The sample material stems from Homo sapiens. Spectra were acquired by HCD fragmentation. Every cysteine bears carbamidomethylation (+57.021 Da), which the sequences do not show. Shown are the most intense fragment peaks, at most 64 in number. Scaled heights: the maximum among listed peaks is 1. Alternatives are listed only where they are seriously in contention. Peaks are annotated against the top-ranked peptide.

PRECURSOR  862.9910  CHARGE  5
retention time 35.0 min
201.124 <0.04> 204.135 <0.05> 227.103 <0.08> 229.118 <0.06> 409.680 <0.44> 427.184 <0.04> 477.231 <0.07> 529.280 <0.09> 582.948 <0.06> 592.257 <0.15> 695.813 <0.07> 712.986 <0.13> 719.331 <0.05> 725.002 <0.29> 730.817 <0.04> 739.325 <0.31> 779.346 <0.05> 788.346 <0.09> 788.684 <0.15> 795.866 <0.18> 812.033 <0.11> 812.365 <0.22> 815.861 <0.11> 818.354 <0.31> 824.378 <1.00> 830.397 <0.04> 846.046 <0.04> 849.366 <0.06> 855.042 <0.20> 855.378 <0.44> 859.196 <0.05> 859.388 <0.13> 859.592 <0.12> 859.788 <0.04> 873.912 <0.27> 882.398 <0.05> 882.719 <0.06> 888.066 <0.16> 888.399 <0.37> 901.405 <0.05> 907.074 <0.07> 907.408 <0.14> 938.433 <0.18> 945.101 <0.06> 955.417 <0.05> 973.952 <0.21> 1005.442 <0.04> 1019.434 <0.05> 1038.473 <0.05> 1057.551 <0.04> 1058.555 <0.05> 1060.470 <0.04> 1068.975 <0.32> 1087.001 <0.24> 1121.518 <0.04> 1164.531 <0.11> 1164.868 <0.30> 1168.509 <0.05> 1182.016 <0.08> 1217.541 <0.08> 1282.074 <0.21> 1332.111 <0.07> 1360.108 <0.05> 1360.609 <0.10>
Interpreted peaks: y2+ +GK = 204.135 | y5+ +SGE = 477.231 | y6+ +D = 592.257 | y8+ +PE = 818.354 | y8++ = 409.680 | y10+ +SN = 1019.434 | y13++ +QKD = 695.813 | y14++ +S = 739.325 | y15++ +I = 795.866 | y16++ +G = 824.378 | y17++ +V = 873.912 | y17+++ = 582.948 | y18++ +E = 938.433 | y19++ +A = 973.952 | y20++ +E = 1038.473 | y21++ +P = 1087.001 | y21+++ = 725.002 | y14-NH3++ = 730.817 | y16-NH3++ = 815.861 | p-H2O^5 = 859.388 | IS internal = 201.124 | PE internal = 227.103 | LD internal = 229.118 | PEAE internal = 427.184 | p-H2O^5 isotope = 859.592 | p-H2O^5 2nd isotope = 859.788
Suggested sequence: (+42.01)-EENHGKLDVNSNCVNEEQPEAEVGISQKDSNPEDSGEGK
Match confidence: high
Could also be: none found
Formula: C173H272N52O75S | Theoretical neutral mass: 4309.8789 Da | Mass error: +9.2 ppm | Share of listed intensity explained: 52% | Bonds covered: 14 of 38 | Taxon: Homo sapiens | Neutral mass: 4309.919 Da | Residues the ladder does not order: E1-Q18, Q27-D29, S30-N31, P32-E33, S35-E37, G38-K39